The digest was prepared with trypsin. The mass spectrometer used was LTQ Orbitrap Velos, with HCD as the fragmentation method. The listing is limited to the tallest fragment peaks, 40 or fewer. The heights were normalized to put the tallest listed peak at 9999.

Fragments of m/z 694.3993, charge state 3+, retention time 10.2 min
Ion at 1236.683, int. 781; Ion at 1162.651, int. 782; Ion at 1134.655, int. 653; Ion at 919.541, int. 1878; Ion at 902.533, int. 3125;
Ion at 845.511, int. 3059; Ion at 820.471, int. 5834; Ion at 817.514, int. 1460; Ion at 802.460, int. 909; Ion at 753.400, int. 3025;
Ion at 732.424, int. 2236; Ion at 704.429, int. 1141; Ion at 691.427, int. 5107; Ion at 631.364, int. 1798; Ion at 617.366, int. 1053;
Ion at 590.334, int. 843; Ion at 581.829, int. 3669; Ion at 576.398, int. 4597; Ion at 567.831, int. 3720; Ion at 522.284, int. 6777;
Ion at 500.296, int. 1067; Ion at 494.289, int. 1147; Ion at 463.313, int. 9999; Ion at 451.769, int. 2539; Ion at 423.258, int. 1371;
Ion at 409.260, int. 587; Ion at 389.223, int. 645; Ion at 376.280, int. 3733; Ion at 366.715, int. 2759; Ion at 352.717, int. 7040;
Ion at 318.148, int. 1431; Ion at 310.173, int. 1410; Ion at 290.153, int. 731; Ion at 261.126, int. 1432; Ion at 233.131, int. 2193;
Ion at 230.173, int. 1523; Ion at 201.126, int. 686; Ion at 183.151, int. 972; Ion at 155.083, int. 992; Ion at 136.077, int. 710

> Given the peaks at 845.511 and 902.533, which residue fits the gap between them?
Delta = 57.022; match: glycine (G) (residue mass 57.021).

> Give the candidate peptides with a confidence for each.
VREHPLLGPYVEDLSK(+229.16) (very strong, 99%)

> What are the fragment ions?
136.077 is Imm-Y | 155.083 is int GP | 201.126 is int LS | 230.173 is intact tag | 233.131 is int PY-CO | 261.126 is int PY | 310.173 is b5 2+ | 318.148 is int GPY | 366.715 is b6 2+ | 376.280 is y1 | 423.258 is b7 2+ | 451.769 is b8 2+ | 463.313 is y2 | 494.289 is a4 | 500.296 is b9 2+ | 522.284 is b4 | 576.398 is y3 | 581.829 is b10 2+ | 590.334 is y8 2+ | 631.364 is b11 2+ | 691.427 is y4 | 704.429 is a6 | 732.424 is b6 | 753.400 is b13 2+ | 802.460 is y5-H2O | 817.514 is a7 | 820.471 is y5 | 845.511 is b7 | 902.533 is b8 | 919.541 is y6 | 1134.655 is a10 | 1162.651 is b10 | 1236.683 is y9

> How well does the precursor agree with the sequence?
The expected m/z is 694.3913, making the error +11.6 ppm.

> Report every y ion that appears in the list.
y1, y2, y3, y4, y5, y6, y8 and y9.

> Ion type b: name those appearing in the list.
b4, b5, b6, b7, b8, b9, b10, b11 and b13.